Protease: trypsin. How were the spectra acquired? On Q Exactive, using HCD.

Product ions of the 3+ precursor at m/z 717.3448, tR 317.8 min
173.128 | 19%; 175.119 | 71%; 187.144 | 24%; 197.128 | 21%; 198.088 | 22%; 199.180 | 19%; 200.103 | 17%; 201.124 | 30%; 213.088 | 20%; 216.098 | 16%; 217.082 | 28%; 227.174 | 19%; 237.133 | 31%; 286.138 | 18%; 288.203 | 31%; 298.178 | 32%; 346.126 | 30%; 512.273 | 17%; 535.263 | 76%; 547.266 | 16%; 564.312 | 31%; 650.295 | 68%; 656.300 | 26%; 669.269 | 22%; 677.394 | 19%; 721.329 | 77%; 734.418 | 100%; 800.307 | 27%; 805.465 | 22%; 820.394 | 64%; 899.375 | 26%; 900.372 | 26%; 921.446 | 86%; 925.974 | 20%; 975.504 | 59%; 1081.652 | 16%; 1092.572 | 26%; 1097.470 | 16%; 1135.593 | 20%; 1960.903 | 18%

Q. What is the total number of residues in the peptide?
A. 19 residues long.

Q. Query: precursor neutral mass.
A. Taking the proton mass 1.00728 off the m/z and then multiplying by 3 gives 2149.013 Da.

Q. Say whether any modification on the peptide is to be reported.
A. No reportable modification.

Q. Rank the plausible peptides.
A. TDELQDQDIGTEAGLFEIR
How sure: near certain
Lower-ranked matches: none in contention

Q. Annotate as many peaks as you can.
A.
734.418 y6
175.119 y1
288.203 y2
564.312 y4
346.126 b3
217.082 b2
1092.572 y10
805.465 y7
677.394 y5
286.138 int DIG
1097.470 b10-H2O

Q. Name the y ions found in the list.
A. y1, y2, y4, y5, y6, y7 and y10.

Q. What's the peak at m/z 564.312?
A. Ion: y4. m/z: 564.312. Corresponds to the last 4 residues (FEIR), charge 1+.

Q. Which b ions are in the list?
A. b2 and b3.

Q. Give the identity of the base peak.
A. m/z 734.418 represents y6, namely the last 6 residues (GLFEIR), charge 1+.